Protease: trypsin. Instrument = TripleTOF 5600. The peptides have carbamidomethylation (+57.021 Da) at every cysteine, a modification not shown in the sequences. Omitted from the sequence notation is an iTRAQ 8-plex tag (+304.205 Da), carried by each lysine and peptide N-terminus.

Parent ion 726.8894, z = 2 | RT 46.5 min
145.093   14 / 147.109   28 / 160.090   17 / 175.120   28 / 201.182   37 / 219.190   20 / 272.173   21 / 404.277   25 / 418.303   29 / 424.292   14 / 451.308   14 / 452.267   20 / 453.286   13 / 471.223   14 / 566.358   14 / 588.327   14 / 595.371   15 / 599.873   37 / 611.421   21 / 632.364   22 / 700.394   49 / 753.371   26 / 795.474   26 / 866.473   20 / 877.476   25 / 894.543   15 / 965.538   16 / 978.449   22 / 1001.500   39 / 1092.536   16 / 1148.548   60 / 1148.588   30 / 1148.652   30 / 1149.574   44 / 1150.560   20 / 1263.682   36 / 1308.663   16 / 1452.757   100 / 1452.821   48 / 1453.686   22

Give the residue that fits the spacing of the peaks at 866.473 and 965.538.
The residue matching the gap of 99.065 is valine (V), residue mass 99.068.

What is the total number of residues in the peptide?
9 residues in total.

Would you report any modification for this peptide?
No, none to report.

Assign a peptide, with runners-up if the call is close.
FWDLVSPER
Estimated probability: 98%
Alternative assignments: none found

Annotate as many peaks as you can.
| m/z | ion |
|---|---|
| 700.394 | y6 |
| 1001.500 | y8 |
| 175.120 | y1 |
| 866.473 | b4 |
| 965.538 | b5 |
| 424.292 | a1 |
| 471.223 | y4-NH3 |

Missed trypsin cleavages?
No.

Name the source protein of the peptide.
Phosphoinositide 3-kinase regulatory subunit 4 (Pik3r4, Q8VD65), residues 1267 to 1275.